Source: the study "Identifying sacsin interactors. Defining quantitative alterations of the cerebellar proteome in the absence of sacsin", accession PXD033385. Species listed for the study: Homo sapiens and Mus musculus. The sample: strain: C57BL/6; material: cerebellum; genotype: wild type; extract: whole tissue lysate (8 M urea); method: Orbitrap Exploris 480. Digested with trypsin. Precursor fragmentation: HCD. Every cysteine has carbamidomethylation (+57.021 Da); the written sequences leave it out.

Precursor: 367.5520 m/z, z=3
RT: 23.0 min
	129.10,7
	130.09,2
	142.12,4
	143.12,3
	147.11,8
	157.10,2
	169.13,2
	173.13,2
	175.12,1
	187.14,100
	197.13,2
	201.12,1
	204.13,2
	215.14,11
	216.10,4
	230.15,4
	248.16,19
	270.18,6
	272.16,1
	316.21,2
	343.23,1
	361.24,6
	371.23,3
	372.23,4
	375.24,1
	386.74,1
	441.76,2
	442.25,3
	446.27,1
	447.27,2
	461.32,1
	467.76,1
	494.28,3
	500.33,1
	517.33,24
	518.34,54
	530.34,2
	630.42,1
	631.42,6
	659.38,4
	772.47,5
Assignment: LSQLENLRK
Posterior probability: 0.90
Calculated monoisotopic mass: 1099.6350 Da; Mass error: -0.7 ppm; Share of listed intensity explained: 13%; Backbone bonds with an ion: 6 of 8; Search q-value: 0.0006; From protein: ATP synthase subunit s, mitochondrial (Dmac2l, Q9CRA7); Protein positions: 130-138; Species: Mus musculus
Ion assignments:
129.10	y1-H2O
130.09	y1-NH3
147.11	y1
173.13	a2
201.12	b2
386.74	y6(2+)
441.76	y7-H2O(2+)
442.25	y7-NH3(2+)
494.28	y8(2+)
530.34	y4
659.38	y5
772.47	y6